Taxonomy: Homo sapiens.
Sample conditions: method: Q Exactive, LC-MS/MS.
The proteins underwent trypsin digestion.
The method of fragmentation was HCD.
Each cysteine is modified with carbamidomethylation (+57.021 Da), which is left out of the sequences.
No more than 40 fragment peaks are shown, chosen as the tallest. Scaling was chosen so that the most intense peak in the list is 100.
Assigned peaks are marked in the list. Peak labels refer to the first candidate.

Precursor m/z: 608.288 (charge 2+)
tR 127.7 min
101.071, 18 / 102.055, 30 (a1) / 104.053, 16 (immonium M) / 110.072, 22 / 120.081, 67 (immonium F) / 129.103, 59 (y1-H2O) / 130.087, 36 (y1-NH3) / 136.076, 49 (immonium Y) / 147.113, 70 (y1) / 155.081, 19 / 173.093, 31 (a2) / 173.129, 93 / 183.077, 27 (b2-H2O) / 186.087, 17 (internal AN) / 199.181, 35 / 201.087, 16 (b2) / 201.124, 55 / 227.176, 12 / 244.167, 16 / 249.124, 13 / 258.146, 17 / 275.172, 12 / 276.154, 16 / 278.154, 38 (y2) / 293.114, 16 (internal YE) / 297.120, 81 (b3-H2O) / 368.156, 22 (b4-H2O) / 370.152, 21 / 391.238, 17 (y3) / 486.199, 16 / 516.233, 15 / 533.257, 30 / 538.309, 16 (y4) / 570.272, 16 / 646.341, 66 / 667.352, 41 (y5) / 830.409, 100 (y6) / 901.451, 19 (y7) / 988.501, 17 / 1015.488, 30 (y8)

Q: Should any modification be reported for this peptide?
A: No, nothing to report.

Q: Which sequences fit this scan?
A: EANAYEFIMK
Conf.: confident

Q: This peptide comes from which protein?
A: Phosphatidylcholine translocator ABCB4 (ABCB4, P21439), residues 508 to 517.

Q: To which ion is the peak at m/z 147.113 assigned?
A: m/z 147.113 is assigned as y1, that is, the last residue (K), charge 1+.